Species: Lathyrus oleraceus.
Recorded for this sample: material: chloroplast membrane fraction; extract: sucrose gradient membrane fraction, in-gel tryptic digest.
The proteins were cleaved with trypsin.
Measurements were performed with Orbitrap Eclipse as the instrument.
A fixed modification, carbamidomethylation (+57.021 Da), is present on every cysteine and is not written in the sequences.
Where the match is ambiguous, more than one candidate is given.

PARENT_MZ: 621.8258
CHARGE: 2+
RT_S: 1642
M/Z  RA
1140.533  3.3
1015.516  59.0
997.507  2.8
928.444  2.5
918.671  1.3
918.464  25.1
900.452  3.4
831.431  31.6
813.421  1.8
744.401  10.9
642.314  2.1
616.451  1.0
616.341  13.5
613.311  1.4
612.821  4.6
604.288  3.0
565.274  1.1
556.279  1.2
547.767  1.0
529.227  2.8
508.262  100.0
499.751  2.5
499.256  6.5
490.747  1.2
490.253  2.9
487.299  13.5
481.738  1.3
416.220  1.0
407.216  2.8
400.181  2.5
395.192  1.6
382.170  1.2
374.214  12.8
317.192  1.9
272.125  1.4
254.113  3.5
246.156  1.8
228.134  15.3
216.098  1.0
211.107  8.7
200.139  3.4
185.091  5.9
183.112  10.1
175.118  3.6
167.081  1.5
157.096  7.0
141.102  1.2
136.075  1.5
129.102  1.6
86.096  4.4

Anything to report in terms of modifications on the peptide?
Negative.

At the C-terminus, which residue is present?
Arginine, R.

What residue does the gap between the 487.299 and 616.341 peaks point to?
Gap of 129.042 observed, consistent with residue mass 129.043 for glutamate (E).

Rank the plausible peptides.
LNPSSQELGAAR
Assignment confidence: very strong, 99%

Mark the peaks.
508.262 y10(2+), 1015.516 y10, 831.431 y8, 918.464 y9, 228.134 b2, 616.341 y6, 487.299 y5, 374.214 y4, 744.401 y7, 211.107 b2-NH3, 157.096 PS-CO internal, 499.256 b5, 185.091 PS internal, 612.821 p-H2O(2+), 86.096 imm(L/I), 175.118 y1, 254.113 PSS-H2O internal, 900.452 y9-H2O, 200.139 a2, 529.227 PSSQE internal, 407.216 y8-H2O(2+), 499.751 y10-NH3(2+), 400.181 PSSQ internal, 642.314 PSSQEL internal, 317.192 y3, 813.421 y8-H2O, 246.156 y2, 395.192 b4-NH3, 167.081 PS-H2O internal, 272.125 PSS internal, 613.311 p-NH3(2+), 556.279 y11-H2O(2+), 216.098 SQ internal, 416.220 y8(2+)

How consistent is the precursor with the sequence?
The expected m/z is 621.8255, making the error +0.5 ppm.

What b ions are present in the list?
b2 and b5.